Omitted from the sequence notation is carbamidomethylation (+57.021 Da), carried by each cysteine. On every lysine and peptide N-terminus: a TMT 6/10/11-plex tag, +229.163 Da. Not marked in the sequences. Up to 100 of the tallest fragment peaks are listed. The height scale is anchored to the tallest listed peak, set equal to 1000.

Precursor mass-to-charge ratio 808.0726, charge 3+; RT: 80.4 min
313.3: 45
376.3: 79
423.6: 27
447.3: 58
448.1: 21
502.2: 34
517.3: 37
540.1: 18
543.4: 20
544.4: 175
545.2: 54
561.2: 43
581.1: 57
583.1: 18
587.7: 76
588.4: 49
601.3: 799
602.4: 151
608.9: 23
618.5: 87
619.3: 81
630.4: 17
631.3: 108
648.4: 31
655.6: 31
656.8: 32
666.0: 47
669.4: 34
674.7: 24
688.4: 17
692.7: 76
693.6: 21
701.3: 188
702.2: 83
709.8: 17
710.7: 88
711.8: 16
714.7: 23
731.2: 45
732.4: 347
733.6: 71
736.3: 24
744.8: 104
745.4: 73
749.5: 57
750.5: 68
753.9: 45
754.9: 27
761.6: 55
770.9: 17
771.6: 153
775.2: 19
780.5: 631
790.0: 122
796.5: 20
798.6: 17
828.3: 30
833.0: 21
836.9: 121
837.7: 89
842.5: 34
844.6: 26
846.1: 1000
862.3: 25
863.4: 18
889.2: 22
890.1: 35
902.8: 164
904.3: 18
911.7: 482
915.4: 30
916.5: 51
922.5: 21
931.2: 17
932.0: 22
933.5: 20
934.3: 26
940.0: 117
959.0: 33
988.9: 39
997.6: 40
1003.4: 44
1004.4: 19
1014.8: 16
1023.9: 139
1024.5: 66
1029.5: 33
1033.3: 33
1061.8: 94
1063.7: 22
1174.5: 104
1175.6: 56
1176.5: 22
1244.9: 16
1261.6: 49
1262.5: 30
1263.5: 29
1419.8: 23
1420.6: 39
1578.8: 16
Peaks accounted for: none made
Proposed peptide: no reliable match
Observed mass: 2421.196 Da

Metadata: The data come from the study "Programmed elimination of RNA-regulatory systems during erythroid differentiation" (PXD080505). The study's record names Homo sapiens and Mus musculus. Sample conditions: material: sorted blood reticulocytes; method: TMT multiplexed, SPS-MS3 with FAIMS; fraction: BPRP fraction 01. Digestion protease: trypsin. Fragmentation technique: CID. Fragments were measured at unit resolution, so match them within 0.5 m/z.